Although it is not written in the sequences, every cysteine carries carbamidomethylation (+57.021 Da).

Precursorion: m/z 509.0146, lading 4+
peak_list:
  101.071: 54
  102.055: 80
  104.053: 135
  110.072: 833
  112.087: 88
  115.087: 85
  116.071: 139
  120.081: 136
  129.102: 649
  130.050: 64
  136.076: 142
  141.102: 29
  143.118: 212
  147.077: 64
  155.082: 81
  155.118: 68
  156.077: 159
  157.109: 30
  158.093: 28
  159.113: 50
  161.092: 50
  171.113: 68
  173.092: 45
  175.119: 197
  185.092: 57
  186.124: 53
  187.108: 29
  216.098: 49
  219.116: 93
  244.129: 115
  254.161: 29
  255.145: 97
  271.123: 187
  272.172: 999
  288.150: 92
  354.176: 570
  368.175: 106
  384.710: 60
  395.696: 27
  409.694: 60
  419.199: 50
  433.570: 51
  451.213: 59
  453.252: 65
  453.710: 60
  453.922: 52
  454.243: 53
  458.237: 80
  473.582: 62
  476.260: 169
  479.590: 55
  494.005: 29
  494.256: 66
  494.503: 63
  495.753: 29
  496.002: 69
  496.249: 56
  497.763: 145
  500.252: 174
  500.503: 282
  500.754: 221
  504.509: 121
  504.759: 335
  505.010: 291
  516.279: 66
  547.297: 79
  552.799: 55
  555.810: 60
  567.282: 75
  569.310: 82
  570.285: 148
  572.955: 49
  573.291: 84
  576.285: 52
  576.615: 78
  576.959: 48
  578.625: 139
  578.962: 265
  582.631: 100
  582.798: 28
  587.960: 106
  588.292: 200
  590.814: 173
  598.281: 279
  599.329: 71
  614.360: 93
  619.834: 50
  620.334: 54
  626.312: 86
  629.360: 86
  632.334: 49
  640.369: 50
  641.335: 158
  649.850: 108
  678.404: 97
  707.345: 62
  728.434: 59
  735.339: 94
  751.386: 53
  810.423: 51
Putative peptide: MRYFHTSVSRPGRGEPR
Assignment confidence: firm
Modifications: none
Theoretical neutral mass: 2032.0173 Da
Interpreted peaks:
102.06  imm. E
104.05  imm. M
110.07  imm. H
112.09  imm. R-NH3
120.08  imm. F
136.08  imm. Y
155.08  internal PG
157.11  y1-H2O
158.09  y1-NH3
159.11  internal SV-CO
175.12  y1
187.11  internal SV
254.16  y2-H2O
255.15  y2-NH3
271.12  b2-NH3
272.17  y2
288.15  b2
368.18  b5++
384.71  y7++
409.69  b6-H2O++
433.57  y12+++
451.21  b3
454.24  y8-NH3++
458.24  y4
497.76  y9-NH3++
504.51  precursor-H2O++++
504.76  precursor-NH3++++
505.01  precursor-NH3++++ iso1
547.30  y10-NH3++
555.81  y10++
570.29  a4
582.63  y15+++
587.96  b15+++
588.29  b15+++ iso1
590.81  y11-NH3++
598.28  b4
599.33  y11++
641.34  y12-NH3++
649.85  y12++
707.35  a5
735.34  b5
751.39  y7-NH3

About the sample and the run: Biological source: Homo sapiens. The study asks why the celiac disease associated HLA-DQ variants DQ2.5, DQ2.2 and DQ7.5 carry different disease risks by comparing the self-peptides they present. HLA-DQ molecules were affinity purified from nine EBV-transformed B-lymphoblastoid cell lines, three per DQ type, and the bound peptides were eluted. Each cell line had two biological experiments, each run in triplicate by LC-MS/MS, for label-free relative quantification and binding motif analysis. Experimental condition: strain: EBV-transformed B-lymphoblastoid cell line; material: cells; medium: RPMI with 10% fetal calf serum; extract: HLA-DQ bound peptides, anti-DQ affinity purification and acid elution; method: nano-LC C18, Q Exactive data-dependent acquisition, positive mode. Fragmented by HCD.